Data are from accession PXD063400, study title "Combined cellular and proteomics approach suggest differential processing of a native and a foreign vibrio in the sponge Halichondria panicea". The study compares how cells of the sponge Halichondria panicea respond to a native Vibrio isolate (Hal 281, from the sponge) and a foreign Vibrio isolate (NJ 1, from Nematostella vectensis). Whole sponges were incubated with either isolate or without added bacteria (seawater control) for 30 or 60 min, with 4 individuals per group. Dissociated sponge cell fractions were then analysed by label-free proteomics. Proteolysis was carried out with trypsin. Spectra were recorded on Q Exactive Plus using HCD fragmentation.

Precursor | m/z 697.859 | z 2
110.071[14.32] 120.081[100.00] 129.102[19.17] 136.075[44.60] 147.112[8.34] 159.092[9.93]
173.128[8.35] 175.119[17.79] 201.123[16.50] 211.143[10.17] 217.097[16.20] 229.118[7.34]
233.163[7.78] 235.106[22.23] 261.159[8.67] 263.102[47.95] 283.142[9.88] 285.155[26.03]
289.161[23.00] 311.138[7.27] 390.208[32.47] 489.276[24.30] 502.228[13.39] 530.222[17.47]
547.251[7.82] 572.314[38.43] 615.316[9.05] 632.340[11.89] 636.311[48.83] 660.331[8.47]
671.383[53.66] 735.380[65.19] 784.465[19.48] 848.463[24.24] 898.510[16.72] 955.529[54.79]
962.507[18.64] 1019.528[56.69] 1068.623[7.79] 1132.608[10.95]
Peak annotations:
120.081  imm(F)
735.380  y7
1019.528  y10
955.529  y10-CH4SO
671.383  y7-CH4SO
636.311  y6
263.102  b2
572.314  y6-CH4SO
390.208  y4
285.155  int(IGN)
489.276  y5
848.463  y8
289.161  y3
235.106  a2
784.465  y8-CH4SO
962.507  y9
175.119  y1
530.222  b5-NH3
898.510  y9-CH4SO
201.123  int(VT)
632.340  a6
1132.608  y11
615.316  y12-H2O 2+
660.331  b6
173.128  int(VT-CO)
547.251  b5
229.118  int(DI)
Candidate: FDIGNLVM[Oxidation]VTGGR [very high, 99%]
Mods: oxidation on M8 | Calculated mass: 1393.7024 Da | Explained intensity: 82% | Bond coverage: 10 of 12 | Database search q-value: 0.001 | Order not shown by the fragments: F1-D2